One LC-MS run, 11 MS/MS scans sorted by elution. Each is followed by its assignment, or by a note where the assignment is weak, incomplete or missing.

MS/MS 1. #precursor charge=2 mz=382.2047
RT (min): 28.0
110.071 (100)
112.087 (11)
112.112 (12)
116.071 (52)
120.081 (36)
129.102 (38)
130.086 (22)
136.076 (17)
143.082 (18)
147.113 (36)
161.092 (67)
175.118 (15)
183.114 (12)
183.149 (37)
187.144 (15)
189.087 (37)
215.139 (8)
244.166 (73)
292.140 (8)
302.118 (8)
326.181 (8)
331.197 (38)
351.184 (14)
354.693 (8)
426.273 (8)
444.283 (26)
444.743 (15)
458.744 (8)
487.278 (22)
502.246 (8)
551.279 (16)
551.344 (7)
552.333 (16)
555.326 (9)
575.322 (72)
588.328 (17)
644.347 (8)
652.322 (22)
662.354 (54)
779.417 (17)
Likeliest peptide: TSMLSPK
Estimated probability: 98%
Next best: none
Elemental formula: C32H58N8O11S
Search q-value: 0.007
Protein: Vacuolar protein sorting-associated protein 35 (Vps35, A0A8I6AI89)
Residues: 55-61
Organism: Rattus norvegicus
Observed mass: 762.395 Da
Peak labels: 129.102 y1-H2O | 130.086 y1-NH3 | 147.113 y1 | 161.092 a2 | 189.087 b2 | 244.166 y2 | 302.118 b3-H2O | 331.197 y3 | 426.273 y4-H2O | 444.283 y4 | 575.322 y5 | 644.347 y6-H2O | 662.354 y6

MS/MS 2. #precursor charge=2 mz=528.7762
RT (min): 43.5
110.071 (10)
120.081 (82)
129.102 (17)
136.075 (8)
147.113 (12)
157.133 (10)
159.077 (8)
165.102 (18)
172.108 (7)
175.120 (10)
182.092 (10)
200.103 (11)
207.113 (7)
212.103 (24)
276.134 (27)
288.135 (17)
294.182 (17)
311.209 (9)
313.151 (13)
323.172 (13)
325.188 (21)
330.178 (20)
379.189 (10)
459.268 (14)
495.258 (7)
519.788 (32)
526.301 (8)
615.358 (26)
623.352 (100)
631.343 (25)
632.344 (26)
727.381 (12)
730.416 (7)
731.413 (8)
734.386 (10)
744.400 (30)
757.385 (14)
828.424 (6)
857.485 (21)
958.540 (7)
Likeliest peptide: ALDPGGELER
Estimated probability: 30%
Next best: ISESKM[Oxidation]AFK - 20%
Observed mass: 1055.538 Da
Peak labels for the first candidate: 157.133 a2 | 175.120 y1 | 379.189 y7²⁺ | 757.385 y7

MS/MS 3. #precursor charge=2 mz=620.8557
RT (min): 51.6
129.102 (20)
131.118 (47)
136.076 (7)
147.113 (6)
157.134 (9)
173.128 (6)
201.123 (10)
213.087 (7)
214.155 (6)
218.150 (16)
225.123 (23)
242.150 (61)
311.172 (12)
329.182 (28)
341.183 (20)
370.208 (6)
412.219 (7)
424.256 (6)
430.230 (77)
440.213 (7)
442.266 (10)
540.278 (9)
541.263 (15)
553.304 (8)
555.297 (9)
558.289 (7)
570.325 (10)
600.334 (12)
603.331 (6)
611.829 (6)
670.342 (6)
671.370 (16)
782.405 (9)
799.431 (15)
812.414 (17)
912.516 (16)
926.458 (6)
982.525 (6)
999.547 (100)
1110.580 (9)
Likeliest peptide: IQSLGRYYLK
Estimated probability: 40%
Next best: IQLSGRYYLK - 20%
Observed mass: 1239.697 Da
Peak labels for the first candidate: 129.102 y1-H2O | 136.076 imm. Y | 147.113 y1 | 173.128 internal-SL-CO | 201.123 internal-SL | 214.155 a2 | 225.123 b2-NH3 | 242.150 b2 | 311.172 b3-H2O | 329.182 b3 | 424.256 b4-H2O | 442.266 b4

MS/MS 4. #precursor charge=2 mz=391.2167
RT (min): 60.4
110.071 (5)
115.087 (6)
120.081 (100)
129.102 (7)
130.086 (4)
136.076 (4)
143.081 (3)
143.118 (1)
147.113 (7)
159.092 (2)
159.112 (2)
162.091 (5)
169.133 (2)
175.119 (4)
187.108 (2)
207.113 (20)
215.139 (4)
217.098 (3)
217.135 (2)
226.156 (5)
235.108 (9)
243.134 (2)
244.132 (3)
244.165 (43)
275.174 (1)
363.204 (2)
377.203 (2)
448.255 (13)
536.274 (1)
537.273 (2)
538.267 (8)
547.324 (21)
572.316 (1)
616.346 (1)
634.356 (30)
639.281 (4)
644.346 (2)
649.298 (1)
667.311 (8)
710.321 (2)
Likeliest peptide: FSVGFPK
Estimated probability: 80%
Next best: none
Observed mass: 780.419 Da
Peak labels: 120.081 imm. F | 129.102 y1-H2O | 130.086 y1-NH3 | 147.113 y1 | 159.112 internal-SV-CO | 187.108 internal-SV | 207.113 a2 | 217.098 b2-H2O | 226.156 y2-H2O | 235.108 b2 | 244.165 y2 | 448.255 y4 | 538.267 b5 | 547.324 y5 | 616.346 y6-H2O | 634.356 y6

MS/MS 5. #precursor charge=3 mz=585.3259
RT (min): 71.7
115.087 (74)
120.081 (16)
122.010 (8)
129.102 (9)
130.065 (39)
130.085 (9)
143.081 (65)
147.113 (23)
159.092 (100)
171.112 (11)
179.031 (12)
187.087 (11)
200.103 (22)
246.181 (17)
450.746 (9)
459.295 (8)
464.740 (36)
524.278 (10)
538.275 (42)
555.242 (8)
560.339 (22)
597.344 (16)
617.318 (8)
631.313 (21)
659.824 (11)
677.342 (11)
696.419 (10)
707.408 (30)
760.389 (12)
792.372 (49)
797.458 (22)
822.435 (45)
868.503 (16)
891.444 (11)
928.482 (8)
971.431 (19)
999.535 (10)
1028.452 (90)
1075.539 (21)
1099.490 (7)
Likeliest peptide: IQALNSLGAGPFSHTIK
Estimated probability: 30%
Next best: NLLLTDQGSTHNITVK - 10%
Observed mass: 1752.956 Da
Peak labels for the first candidate: 120.081 imm. F | 129.102 y1-H2O | 130.085 y1-NH3 | 147.113 y1 | 797.458 b8 | 868.503 b9
Likely interfering peptide: AAGC[Methylthio]DFTNVVK, charge 2, m/z 585.77; its peaks: 143.081 b2 | 200.103 b3 | 246.181 y2 | 459.295 y4 | 560.339 y5 | 707.408 y6 | 822.435 y7 | 971.431 y8 | 1028.452 y9 | 1099.490 y10

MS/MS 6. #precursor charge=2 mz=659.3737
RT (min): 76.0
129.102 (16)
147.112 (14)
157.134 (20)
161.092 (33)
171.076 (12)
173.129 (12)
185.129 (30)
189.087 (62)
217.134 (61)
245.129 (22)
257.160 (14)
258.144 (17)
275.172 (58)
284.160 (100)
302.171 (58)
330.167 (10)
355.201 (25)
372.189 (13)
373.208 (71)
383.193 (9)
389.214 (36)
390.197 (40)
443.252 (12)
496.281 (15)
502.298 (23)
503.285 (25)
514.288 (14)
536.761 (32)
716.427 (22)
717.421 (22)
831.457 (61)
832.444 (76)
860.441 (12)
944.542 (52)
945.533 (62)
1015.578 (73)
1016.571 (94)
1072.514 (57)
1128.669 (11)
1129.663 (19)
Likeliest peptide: TSIAIDTIINQK picked at isotope +1
Estimated probability: 90%
Next best: none
Elemental formula: C57H101N15O20
Observed mass: 1316.733 Da (M+1 peak)
Peak labels: 129.102 y1-H2O | 147.112 y1 | 157.134 internal-IA-CO | 161.092 a2 | 171.076 b2-H2O | 185.129 internal-IA | 189.087 b2 | 257.160 y2-H2O | 258.144 y2-NH3 | 275.172 y2 | 284.160 b3-H2O | 302.171 b3 | 330.167 internal-IDT | 355.201 b4-H2O | 372.189 y3-NH3 | 373.208 b4 | 389.214 y3 | 443.252 internal-IDTI | 502.298 y4 | 716.427 y6 | 831.457 y7 | 944.542 y8 | 1015.578 y9 | 1128.669 y10 | 1129.663 y10 isotope

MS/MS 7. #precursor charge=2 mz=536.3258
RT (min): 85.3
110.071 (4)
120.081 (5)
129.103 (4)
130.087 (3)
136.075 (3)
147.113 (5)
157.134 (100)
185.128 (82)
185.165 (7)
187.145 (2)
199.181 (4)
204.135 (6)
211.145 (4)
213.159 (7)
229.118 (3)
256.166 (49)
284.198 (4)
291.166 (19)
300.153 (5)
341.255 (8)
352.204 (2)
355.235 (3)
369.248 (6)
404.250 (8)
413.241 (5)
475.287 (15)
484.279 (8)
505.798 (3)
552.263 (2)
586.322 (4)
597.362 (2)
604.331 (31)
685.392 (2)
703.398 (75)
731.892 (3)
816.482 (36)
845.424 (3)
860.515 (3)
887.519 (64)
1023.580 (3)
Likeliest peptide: LAALVLQESK
Estimated probability: 85%
Next best: none
Elemental formula: C48H86N12O15
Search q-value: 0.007
Protein: FERM domain containing 4B (Frmd4b, A0A8I5ZUV5)
Residues: 167-176
Organism: Rattus norvegicus
Observed mass: 1070.637 Da
Peak labels: 129.103 y1-H2O | 130.087 y1-NH3 | 147.113 y1 | 157.134 a2 | 185.128 b2 | 185.165 internal-LV-CO | 213.159 internal-LV | 256.166 b3 | 284.198 internal-ALV | 341.255 a4 | 352.204 y6²⁺ | 355.235 internal-AALV | 369.248 b4 | 586.322 y5-H2O | 604.331 y5 | 685.392 y6-H2O | 703.398 y6 | 816.482 y7 | 887.519 y8

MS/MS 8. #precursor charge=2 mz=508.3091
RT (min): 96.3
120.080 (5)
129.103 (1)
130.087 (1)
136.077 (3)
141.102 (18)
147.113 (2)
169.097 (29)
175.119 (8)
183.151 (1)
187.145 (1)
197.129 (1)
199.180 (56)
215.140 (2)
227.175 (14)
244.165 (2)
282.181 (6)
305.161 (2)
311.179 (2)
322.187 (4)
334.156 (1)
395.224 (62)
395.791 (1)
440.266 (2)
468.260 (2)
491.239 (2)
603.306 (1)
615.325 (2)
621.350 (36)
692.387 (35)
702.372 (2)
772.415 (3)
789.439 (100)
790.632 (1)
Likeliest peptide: IIPAIWFR
Estimated probability: 85%
Next best: none
Elemental formula: C52H78N12O9
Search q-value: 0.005
Observed mass: 1014.604 Da
Peak labels: 120.080 imm. F | 141.102 internal-PA-CO | 169.097 internal-PA | 175.119 y1 | 199.180 a2 | 227.175 b2 | 282.181 internal-IPA | 305.161 y2-NH3 | 311.179 y4²⁺ | 322.187 y2 | 334.156 internal-WF | 395.224 y6²⁺ | 468.260 internal-PAIW | 491.239 y3-NH3 | 615.325 internal-PAIWF | 621.350 y4 | 692.387 y5 | 772.415 y6-NH3 | 789.439 y6

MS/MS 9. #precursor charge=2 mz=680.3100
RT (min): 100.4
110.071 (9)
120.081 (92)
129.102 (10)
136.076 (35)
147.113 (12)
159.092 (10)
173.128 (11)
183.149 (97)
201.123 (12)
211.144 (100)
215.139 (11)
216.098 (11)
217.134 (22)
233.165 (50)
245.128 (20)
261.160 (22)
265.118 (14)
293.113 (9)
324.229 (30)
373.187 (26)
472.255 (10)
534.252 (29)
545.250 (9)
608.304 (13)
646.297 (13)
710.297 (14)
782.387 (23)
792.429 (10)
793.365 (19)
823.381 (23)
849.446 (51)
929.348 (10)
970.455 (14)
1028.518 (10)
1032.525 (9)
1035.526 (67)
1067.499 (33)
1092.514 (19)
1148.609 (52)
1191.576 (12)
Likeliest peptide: YEPFLDC[Methylthio]ALSR
Estimated probability: 85%
Next best: none
Elemental formula: C60H90N14O18S2
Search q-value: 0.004
Protein: Phosphatidylinositol 4,5-bisphosphate 3-kinase catalytic subunit beta isoform (Pik3cb, Q9Z1L0)
Residues: 648-658
Organism: Rattus norvegicus
Observed mass: 1358.605 Da
Peak labels: 120.081 imm. F | 136.076 imm. Y | 245.128 y2-NH3 | 265.118 a2 | 293.113 b2 | 534.252 y9²⁺ | 710.297 y6 | 823.381 y7 | 970.455 y8 | 1067.499 y9

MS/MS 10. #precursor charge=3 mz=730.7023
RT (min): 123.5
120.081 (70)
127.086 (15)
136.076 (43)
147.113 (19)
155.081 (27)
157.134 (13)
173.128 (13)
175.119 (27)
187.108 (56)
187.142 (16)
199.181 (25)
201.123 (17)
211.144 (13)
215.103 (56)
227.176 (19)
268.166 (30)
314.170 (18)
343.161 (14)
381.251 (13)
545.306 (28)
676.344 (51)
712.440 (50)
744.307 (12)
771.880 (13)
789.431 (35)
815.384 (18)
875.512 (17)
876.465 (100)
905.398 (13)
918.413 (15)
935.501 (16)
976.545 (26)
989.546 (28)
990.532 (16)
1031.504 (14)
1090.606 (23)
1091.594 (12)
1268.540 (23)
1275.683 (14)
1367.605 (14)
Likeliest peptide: LTAGEGSEVAGQTLSLMEQLR
Estimated probability: 90%
Next best: none
Elemental formula: C91H156N26O34S
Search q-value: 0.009
Protein: glutamine--tRNA ligase (Qars1, A0A8I5ZUS3)
Residues: 208-228
Organism: Rattus norvegicus
Observed mass: 2189.085 Da
Peak labels: 175.119 y1 | 187.142 a2 | 268.166 b3-H2O | 545.306 y4 | 676.344 y5 | 789.431 y6 | 876.465 y7 | 989.546 y8 | 1090.606 y9 | 1275.683 y11

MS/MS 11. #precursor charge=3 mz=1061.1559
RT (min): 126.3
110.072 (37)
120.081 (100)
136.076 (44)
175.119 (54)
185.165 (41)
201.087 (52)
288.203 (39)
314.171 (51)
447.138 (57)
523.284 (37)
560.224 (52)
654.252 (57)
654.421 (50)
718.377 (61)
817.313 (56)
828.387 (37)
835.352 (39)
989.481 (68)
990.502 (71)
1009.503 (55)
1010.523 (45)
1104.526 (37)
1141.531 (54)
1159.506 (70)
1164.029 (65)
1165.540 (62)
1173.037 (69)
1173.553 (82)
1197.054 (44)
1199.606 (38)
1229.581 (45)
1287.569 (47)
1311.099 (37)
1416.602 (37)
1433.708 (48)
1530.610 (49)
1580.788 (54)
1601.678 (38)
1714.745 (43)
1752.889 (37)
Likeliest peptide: EALVNWDPVDQTVLANEQVNEYGC[Methylthio]SWR
Estimated probability: 90%
Next best: none
Elemental formula: C138H205N37O46S2
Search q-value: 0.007
Observed mass: 3180.446 Da
Peak labels: 136.076 imm. Y | 175.119 y1 | 201.087 b2 | 314.171 b3 | 654.252 y5 | 817.313 y6 | 828.387 b7 | 1530.610 y12 | 1580.788 b14 | 1714.745 y14

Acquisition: Species of origin: Rattus norvegicus. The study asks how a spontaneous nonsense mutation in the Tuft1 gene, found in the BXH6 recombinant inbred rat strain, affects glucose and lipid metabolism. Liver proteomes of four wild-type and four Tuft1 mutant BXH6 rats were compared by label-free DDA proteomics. Digestion of the proteins employed trypsin. Mass spectrometer Orbitrap Exploris 480, fragmentation HCD.